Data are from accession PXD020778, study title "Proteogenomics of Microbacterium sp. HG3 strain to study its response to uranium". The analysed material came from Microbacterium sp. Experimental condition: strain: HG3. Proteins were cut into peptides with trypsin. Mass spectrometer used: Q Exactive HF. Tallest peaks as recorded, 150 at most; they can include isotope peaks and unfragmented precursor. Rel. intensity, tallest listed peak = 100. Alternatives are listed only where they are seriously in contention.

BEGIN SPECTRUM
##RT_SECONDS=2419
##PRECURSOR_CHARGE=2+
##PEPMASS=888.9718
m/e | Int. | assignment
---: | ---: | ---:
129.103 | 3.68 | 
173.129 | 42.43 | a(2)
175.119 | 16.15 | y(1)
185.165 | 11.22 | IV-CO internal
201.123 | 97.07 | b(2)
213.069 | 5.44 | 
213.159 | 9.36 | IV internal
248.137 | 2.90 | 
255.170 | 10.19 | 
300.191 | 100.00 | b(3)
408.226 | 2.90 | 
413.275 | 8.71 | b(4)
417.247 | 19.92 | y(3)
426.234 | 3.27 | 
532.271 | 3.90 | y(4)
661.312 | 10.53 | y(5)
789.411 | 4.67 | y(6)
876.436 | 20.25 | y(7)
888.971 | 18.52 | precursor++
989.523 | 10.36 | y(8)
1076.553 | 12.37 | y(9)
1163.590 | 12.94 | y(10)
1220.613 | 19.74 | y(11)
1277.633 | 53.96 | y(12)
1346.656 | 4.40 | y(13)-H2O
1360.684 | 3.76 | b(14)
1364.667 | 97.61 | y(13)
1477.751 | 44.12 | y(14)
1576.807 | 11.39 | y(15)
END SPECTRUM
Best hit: SIVISGGSSLSKEDIER, 99%
Formula: C74H129N21O29 | Theoretical neutral mass: 1775.9265 Da | Precursor error: +1.4 ppm | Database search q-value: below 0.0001 | Order not shown by the fragments: S1-I2, I15-E16